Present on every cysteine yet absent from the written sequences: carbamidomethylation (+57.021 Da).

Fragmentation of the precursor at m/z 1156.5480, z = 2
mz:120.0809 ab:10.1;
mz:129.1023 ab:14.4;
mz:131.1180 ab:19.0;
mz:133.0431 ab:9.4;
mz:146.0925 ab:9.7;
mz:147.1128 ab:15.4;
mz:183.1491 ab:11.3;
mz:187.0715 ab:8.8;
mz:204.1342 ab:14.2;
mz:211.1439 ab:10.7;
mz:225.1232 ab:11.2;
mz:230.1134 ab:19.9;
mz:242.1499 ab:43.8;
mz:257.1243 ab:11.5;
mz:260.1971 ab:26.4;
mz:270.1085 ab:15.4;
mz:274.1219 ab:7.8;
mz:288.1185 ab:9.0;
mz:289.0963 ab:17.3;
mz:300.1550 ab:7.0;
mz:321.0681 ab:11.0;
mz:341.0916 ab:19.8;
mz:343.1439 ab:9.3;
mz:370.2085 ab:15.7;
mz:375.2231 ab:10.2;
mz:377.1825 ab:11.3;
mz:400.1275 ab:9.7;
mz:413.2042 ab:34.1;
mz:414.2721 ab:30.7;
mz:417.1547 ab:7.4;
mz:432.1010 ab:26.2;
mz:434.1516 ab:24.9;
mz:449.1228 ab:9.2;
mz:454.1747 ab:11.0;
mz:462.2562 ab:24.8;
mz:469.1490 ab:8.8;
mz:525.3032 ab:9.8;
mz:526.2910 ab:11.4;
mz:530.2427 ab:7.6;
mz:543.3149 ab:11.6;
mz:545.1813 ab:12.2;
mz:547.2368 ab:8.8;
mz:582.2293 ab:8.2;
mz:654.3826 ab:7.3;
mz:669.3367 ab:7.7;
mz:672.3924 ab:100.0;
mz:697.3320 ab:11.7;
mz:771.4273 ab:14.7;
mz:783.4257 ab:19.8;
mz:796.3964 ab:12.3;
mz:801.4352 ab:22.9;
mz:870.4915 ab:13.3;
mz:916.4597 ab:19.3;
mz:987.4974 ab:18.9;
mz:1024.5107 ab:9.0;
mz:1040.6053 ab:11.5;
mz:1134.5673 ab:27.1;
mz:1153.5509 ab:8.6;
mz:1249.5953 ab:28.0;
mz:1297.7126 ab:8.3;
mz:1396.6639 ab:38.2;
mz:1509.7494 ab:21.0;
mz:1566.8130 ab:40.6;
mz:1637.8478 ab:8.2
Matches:
1) LQQCCLLFDFADEPLSDLK	firm
Chemical formula: C102H158N24O33S2; Mass error: -2.2 ppm; Matched intensity: 58%; Backbone bonds with an ion: 14 of 18; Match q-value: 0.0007; Neutral mass: 2311.081 Da
Ion assignments: 120.0809 = imm F; 129.1023 = y1-18; 133.0431 = imm C(cam); 147.1128 = y1; 183.1491 = int. PL-28; 187.0715 = int. AD; 211.1439 = int. PL; 225.1232 = b2-17; 242.1499 = b2; 257.1243 = int. QQ; 260.1971 = y2; 274.1219 = int. CL; 289.0963 = int. QC; 321.0681 = int. CC; 370.2085 = b3; 375.2231 = y3; 413.2042 = int. PLSD; 417.1547 = int. QQC; 434.1516 = int. CCL; 462.2562 = y4; 526.2910 = int. PLSDL; 530.2427 = b4; 547.2368 = int. CCLL; 654.3826 = y6-18; 672.3924 = y6; 783.4257 = y7-18; 801.4352 = y7; 916.4597 = y8; 987.4974 = y9; 1134.5673 = y10; 1249.5953 = y11; 1509.7494 = y13

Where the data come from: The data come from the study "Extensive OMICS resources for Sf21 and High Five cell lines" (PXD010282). The study's record names Spodoptera frugiperda and Trichoplusia ni. Sample details: strain: Sf21; material: cells; extract: tryptic peptides, high pH reversed-phase prefractionated; method: MaxQuant Andromeda peak list, HCD FTMS. For digestion, trypsin was used. Note that fragments of known charge are reported as if singly charged.